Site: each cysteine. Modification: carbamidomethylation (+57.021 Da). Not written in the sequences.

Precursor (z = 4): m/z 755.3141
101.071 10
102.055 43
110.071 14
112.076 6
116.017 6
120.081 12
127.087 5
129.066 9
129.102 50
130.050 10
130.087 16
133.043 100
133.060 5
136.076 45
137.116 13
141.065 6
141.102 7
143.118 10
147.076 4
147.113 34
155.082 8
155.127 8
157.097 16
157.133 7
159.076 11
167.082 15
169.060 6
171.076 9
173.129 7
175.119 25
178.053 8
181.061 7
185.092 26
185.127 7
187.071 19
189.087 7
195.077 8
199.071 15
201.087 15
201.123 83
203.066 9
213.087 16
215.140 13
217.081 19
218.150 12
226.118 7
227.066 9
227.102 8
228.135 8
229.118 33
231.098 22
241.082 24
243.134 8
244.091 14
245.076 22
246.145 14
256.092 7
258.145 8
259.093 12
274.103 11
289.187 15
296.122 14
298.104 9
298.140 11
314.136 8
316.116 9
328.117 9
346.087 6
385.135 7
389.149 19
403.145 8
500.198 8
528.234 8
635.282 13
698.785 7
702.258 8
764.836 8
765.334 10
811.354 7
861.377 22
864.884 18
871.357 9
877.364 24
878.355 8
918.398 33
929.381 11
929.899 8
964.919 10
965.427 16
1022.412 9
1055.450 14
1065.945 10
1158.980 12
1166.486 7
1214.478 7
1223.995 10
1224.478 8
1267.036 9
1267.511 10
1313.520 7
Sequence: DLCPSEGESDAEAESKEEHGPEACDAAK 99%
Formula: C119H184N34O54S2
Precursor mass error: +4.4 ppm
Intensity explained: 49%
Backbone bonds with an ion: 14 of 27
Protein match: T-box transcription factor TBX3 (TBX3, O15119)
Protein positions: 367-394
Species: Homo sapiens
Precursor neutral mass: 3017.227 Da
Stretches of unproven order: D1-L2, P4-E6, G7-E8, S9-D10, A11-E12, A13-E14, S15-E18, P21-E22, A23-D25
Peak annotations: imm(E) 102.055, imm(H) 110.071, y1-H2O 129.102, y1-NH3 130.087, imm(C(cam)) 133.043, y1 147.113, a2 201.123, y2 218.150, b2 229.118, internal-SEG-H2O 256.092, internal-SEG 274.103, y3 289.187, internal-PSE-H2O 296.122, internal-EGE-H2O 298.104, internal-PEA 298.140, internal-PSE 314.136, internal-EGE 316.116, b3 389.149, internal-SEGE 403.145, internal-PSEGE 500.198, y10++ 528.234, y6 635.282, y14++ 764.836, y14++ iso1 765.334, y8 861.377, y16++ 864.884, y25+++ 877.364, y9 918.398, y18++ 964.919, y18++ iso1 965.427, y10 1055.450, y20++ 1065.945, y22++ 1158.980, y11-H2O 1166.486

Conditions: Organism(s): Homo sapiens. Peptides were produced with trypsin as the protease. Fragmentation: HCD.